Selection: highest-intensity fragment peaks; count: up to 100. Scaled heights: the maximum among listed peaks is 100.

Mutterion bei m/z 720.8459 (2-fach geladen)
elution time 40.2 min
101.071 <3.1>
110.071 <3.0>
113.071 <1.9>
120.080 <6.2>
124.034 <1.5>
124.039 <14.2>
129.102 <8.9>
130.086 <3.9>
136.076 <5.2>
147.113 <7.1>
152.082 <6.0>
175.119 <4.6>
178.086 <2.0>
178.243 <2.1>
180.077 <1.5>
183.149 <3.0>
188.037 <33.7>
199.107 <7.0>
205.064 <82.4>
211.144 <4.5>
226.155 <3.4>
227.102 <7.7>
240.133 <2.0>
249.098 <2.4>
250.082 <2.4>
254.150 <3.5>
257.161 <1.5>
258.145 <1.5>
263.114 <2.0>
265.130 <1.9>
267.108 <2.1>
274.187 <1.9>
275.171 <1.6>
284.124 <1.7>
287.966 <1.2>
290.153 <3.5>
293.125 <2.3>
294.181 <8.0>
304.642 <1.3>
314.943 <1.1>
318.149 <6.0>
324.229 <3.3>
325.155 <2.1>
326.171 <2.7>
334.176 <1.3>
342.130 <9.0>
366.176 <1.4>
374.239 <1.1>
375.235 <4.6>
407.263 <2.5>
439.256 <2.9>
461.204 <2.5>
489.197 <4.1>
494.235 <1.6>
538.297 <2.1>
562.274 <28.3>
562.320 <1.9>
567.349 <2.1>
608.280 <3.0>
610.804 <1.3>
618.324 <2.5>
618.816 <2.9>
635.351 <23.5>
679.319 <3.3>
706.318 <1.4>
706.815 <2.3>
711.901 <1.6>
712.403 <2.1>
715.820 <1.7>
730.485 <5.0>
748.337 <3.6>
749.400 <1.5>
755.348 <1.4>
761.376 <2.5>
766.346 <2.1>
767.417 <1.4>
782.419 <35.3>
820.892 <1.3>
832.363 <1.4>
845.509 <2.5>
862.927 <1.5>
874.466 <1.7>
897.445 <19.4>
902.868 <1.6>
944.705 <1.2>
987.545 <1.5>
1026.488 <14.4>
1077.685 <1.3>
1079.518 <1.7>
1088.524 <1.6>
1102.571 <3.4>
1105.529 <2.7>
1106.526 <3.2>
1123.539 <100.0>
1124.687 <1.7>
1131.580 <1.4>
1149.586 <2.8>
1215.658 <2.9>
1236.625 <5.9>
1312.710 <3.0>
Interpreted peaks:
120.08 → F immonium
136.08 → Y immonium
175.12 → y1
183.15 → internal IP-CO
199.11 → internal PE-CO
205.06 → b2
211.14 → internal IP
227.10 → internal PE
254.15 → b3-CH4SO
257.16 → y2-NH3
274.19 → y2
290.15 → a3
318.15 → b3
342.13 → internal PED
375.24 → y3
489.20 → internal PEDF
538.30 → y4
562.27 → y9++
618.32 → y5-NH3
618.82 → y10++
635.35 → y5
782.42 → y6
897.45 → y7
1026.49 → y8
1105.53 → y9-H2O
1106.53 → y9-H2O M+1
1123.54 → y9
1236.63 → y10
First choice: GM[+15.9949]IPEDFPYTVR
Certainty: 99%
Modified residues: oxidation on M2 | Elemental formula: C65H97N15O20S | Mass error: +1.2 ppm | Explained intensity: 65% | Protein match: Polyribonucleotide nucleotidyltransferase (pnp, A0A2G9IGZ6) | Residues: 423-434 | Species: Prevotella intermedia | Neutral mass: 1439.677 Da
Looks chimeric with: KPIDLLAEADLSR [z=2] - b2 226.16, b5 567.35, y7 761.38, y8 874.47, y9 987.55, y10 1102.57, y11 1215.66, y12 1312.71

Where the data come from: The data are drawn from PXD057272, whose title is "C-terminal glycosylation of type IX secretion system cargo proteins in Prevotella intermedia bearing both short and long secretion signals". The origin of the sample is Prevotella intermedia ATCC 25611 = DSM 20706. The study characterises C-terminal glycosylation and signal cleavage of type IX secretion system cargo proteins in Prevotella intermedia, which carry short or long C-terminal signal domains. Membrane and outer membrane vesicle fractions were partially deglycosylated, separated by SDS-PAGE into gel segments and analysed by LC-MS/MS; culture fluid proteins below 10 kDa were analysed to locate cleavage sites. Recorded for this sample: strain: ATCC 25611; medium: brain-heart infusion and tryptic soy broth with hemin, vitamin K and cysteine; time: 24 h growth. Protease for the digest: trypsin. MS instrument: Orbitrap Fusion Lumos.